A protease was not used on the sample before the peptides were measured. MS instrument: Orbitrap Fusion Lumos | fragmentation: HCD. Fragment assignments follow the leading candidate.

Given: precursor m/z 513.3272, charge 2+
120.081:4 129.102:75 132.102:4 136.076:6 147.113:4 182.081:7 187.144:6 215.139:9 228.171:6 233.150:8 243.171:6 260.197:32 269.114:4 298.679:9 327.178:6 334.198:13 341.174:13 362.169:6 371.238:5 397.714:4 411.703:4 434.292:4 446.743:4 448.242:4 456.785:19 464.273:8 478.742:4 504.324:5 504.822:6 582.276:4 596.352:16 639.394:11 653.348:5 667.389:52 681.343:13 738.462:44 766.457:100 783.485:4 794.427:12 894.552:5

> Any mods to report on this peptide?
Nope.

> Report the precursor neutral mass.
1024.640 Da; that is (m/z − 1.00728) times 2.

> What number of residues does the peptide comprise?
A total of 9 residues.

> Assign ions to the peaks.
y(1) (132.10); y(2) (260.20); b(3) (371.24); b(5) (596.35); b(5)^2 (298.68); b(6) (667.39); b(6)^2 (334.20); b(7) (766.46); b(8) (894.55); y(2)-NH3 (243.17); a(6) (639.39); a(7) (738.46); parent-H2O^2 (504.32); int. LT-CO (187.14); int. LT (215.14); int. VK (228.17); parent-H2O^2+i (504.82)

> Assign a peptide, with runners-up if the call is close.
RLTPQAVKI
ID confidence: confident

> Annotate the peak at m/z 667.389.
mz=667.389; ion=b(6); description=the first 6 residues (RLTPQA), charge 1+

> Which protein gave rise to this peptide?
Eukaryotic translation initiation factor 2 subunit 1 (EIF2S1, P05198), residues 183 to 191.

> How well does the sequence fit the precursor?
Theory gives m/z 513.3269; the error is then +0.5 ppm.